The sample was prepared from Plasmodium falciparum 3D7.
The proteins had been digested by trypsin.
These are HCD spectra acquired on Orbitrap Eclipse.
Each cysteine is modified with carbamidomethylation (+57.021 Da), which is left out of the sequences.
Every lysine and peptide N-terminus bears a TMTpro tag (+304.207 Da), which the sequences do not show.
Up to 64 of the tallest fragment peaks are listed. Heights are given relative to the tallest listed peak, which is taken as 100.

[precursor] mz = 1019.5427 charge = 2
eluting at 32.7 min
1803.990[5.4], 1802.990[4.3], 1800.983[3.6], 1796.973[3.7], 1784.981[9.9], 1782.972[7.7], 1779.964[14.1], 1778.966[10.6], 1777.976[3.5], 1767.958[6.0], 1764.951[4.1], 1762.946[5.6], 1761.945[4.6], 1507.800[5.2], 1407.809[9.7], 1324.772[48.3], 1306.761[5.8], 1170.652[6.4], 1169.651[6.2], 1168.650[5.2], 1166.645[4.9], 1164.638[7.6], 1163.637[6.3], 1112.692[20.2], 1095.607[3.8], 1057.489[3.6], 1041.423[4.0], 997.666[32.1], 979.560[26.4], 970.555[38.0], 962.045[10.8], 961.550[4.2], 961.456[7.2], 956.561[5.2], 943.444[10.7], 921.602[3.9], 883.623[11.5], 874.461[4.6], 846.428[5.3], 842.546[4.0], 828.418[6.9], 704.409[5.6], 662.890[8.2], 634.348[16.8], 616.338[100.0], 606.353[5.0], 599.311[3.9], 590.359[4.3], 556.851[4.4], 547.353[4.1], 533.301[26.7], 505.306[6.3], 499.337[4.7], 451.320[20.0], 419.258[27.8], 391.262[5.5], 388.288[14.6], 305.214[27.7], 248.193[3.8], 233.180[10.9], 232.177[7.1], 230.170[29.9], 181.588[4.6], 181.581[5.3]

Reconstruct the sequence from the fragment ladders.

The precursor at m/z 1019.5427, charge 2+, has a neutral mass of 2037.071 Da.

From a start of water plus a proton (19.018), the y ions read from the C-terminal end:
y1 451.320: +432.302 = K(+304.21)
y2 883.623: +432.303 = K(+304.21)
y3 997.666: +114.043 = N
y4 1112.692: +115.026 = D
y6 1324.772: +212.080 = maybe D + P; order not shown
From the final y ion to the whole peptide (MH+): 713.31 = a gap that this step does not resolve

The b series is read from the N-terminus and starts from a proton (1.007):
b1 419.258: +418.251 = N with the terminal +304.21
b2 533.301: +114.043 = N
b? 1041.423: +508.122 = a gap that this step does not resolve
From: last b ion; to: whole peptide (MH+ - H2O); difference: 978.64 = a gap that this step does not resolve

Given the precursor mass, the b ion at 533.301 and the y ion at 1324.772 break bonds that are 181.01 apart: T(+79.97)

From these steps alone: NNT[+79.9663](212.080 Da)DNKK.

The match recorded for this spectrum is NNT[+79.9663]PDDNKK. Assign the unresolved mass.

212.080 Da is PD, whose residues add up to 212.080.
The peptide's calculated mass is 2037.071 Da.

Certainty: 99%
Ion assignments: 305.214 (cleaved tag), 391.262 (a1), 419.258 (b1), 451.320 (y1), 505.306 (a2), 533.301 (b2), 547.353 (int(NK)), 556.851 (y4^2+), 616.338 (b3-H3PO4), 662.890 (y6^2+), 704.409 (y7-H3PO4^2+), 828.418 (b5-H3PO4), 874.461 (int(PDDNK)), 883.623 (y2), 943.444 (b6-H3PO4), 970.555 (parent-H3PO4^2+), 997.666 (y3), 1041.423 (b6), 1057.489 (b7-H3PO4), 1112.692 (y4), 1306.761 (y6-H2O), 1324.772 (y6), 1407.809 (y7-H3PO4)